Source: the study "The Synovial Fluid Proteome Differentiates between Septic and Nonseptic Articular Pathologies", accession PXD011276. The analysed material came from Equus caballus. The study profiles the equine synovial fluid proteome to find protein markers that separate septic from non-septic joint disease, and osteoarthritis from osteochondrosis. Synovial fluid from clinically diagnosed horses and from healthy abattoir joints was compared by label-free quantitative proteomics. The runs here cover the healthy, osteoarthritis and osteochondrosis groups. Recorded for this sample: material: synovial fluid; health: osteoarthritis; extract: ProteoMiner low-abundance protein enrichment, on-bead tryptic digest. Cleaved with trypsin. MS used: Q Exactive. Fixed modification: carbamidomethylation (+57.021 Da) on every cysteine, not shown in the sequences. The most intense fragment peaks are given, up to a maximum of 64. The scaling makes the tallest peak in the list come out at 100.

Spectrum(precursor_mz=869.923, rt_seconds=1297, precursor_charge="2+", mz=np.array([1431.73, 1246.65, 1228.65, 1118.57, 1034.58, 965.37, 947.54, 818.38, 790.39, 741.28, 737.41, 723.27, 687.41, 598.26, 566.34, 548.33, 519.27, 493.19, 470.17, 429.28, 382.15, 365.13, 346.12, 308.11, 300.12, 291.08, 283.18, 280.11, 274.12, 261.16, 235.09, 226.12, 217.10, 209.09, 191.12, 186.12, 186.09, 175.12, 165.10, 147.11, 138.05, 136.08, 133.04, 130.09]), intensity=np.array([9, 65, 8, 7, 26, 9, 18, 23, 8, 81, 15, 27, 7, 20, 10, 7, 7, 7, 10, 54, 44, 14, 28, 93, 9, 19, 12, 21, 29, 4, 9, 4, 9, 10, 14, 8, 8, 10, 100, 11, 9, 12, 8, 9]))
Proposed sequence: FCGQPDSPLGNHPGKK
Match confidence: 0.99
Formula: C75H115N23O23S | Calculated monoisotopic mass: 1737.8257 Da | Cleavages seen: 9 of 15 | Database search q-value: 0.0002 | Source protein: Complement C1r subcomponent (C1R, F6Z5L1) | Position in protein: 89-104 | Organism: Equus caballus | Neutral mass: 1737.831 Da | Order not fixed by the main ion series: F1-C2, P5-D6, P8-L9, G10-N11, P13-K15
Interpreted peaks: 130.09 [y1-17], 133.04 [imm(C(cam))], 147.11 [y1], 280.11 [a2], 283.18 [internal PGK], 300.12 [internal PDS], 308.11 [b2], 346.12 [internal CGQ], 365.13 [b3], 429.28 [y4], 493.19 [b4], 519.27 [internal PLGNH], 566.34 [y5], 737.41 [y7], 947.54 [y9], 1034.58 [y10], 1228.65 [y12-18], 1246.65 [y12], 1431.73 [y14]